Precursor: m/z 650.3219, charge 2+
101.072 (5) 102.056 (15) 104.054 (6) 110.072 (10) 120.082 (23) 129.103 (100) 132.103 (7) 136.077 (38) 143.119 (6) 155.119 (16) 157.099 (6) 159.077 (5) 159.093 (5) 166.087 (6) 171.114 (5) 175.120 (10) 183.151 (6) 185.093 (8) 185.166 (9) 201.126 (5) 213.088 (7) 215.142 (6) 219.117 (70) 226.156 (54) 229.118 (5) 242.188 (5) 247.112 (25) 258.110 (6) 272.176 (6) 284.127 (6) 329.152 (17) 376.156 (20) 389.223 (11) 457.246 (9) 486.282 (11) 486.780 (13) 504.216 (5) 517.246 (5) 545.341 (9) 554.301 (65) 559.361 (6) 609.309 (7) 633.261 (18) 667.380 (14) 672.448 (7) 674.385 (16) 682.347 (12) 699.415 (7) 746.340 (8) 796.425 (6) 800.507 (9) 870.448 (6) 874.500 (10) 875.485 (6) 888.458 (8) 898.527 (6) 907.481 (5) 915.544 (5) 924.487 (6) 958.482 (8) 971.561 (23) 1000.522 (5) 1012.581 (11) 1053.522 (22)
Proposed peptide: M[Oxidation]VEQELPKYF
Match confidence: 99%
Alternative assignments: none
Molecular formula: C60H90N12O18S
Calculated mass: 1298.6217 Da
Precursor mass error: +5.8 ppm
Share of listed intensity explained: 54%
Backbone bonds with an ion: 8 of 9
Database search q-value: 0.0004
Peptide ends: one end was not made by the enzyme
Order taken from the database: M1-V2
Marked peaks:
m/z 101.072: immonium Q
m/z 102.056: immonium E
m/z 104.054: immonium M
m/z 120.082: immonium F
m/z 136.077: immonium Y
m/z 166.087: y1
m/z 201.126: int. VE-CO
m/z 219.117: a2
m/z 226.156: int. PK
m/z 229.118: int. VE
m/z 247.112: b2
m/z 258.110: int. EQ
m/z 329.152: y2
m/z 376.156: b3
m/z 389.223: int. PKY
m/z 457.246: y3
m/z 504.216: b4
m/z 554.301: y4
m/z 633.261: b5
m/z 667.380: y5
m/z 682.347: b6-CH4SO
m/z 746.340: b6
m/z 796.425: y6
m/z 924.487: y7
m/z 1053.522: y8

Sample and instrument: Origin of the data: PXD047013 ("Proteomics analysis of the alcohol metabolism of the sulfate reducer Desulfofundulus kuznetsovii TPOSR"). Taxon: Desulfofundulus sp. TPOSR. Sample conditions: strain: TPOSR (DSM 110707); genome: GCF_011393055.1; material: cells; time: mid-exponential phase. Digest: trypsin. Precursors were fragmented using HCD; instrument: Orbitrap Exploris 480.